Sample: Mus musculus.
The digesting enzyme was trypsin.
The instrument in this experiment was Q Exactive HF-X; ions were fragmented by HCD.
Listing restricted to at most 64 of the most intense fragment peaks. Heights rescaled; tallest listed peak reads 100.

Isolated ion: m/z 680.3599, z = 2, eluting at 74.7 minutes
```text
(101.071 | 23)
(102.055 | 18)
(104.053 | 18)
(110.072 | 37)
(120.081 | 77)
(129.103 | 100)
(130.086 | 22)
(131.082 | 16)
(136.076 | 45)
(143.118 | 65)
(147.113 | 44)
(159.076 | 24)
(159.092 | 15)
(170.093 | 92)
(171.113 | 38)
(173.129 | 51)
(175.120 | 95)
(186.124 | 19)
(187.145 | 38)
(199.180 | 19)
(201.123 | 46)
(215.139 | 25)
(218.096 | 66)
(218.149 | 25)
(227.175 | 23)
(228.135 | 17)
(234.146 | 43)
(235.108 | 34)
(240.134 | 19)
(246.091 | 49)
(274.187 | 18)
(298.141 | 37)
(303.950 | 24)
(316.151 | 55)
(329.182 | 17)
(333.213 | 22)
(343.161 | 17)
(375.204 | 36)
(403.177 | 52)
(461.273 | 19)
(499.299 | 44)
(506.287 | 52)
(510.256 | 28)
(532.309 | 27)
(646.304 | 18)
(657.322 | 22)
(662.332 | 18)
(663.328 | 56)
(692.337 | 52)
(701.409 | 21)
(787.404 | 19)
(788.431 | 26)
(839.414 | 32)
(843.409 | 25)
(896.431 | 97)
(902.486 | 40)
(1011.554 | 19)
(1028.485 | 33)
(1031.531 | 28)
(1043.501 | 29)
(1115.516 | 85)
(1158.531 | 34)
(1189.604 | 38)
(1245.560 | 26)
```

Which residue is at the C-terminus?
The residue is arginine (R).

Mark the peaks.
175.120 = y1 +R, 274.187 = y2 +V, 701.409 = y5 +WQI, 788.431 = y6 +S, 902.486 = y7 +N, 1031.531 = y8 +E, 1189.604 = y10 +SA, 171.113 = b2 +GI, 329.182 = b4 +SA, 240.134 = b3-H2O, 143.118 = a2, 101.071 = imm Q, 102.055 = imm E, 159.092 = imm W

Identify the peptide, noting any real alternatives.
GISAENSWQIVR
Chance of being right: 90%
Probable second peptide in the scan: NMSGQWFYEAK (2+), giving 147.113 = y1, 218.149 = y2, 246.091 = b2, 510.256 = y4, 657.322 = y5, 843.409 = y6, 1028.485 = y8, 1115.516 = y9